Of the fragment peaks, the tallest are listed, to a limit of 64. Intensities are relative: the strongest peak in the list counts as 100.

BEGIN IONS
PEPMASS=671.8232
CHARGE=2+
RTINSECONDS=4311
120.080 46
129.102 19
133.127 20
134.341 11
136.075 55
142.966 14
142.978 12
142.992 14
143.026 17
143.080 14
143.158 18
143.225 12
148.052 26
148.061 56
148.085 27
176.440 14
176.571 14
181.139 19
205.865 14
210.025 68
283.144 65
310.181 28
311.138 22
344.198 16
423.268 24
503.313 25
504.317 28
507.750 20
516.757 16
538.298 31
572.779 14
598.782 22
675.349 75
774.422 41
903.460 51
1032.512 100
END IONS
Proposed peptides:
1) FYEEVHDLER[Label:13C(6)] (firm)
Error: +1.6 ppm
Explained intensity: 56%
Observed mass: 1341.632 Da
Stretches of unproven order: F1-Y2
Peak annotations: y1 at 181.14, y2 at 310.18, y3 at 423.27, y4 at 538.30, y5 at 675.35, y6 at 774.42, y7 at 903.46, y8 at 1032.51, y8++ at 516.76, b2 at 311.14, y8-H2O++ at 507.75, a2 at 283.14, imm F at 120.08, imm Y at 136.08

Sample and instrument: Derived from Homo sapiens. Recorded for this sample: strain: HEK293T; material: cells; extract: FLAG pull-down of PP7-tagged RNA. For digestion, trypsin was used. Instrument and fragmentation method: Orbitrap Fusion, HCD.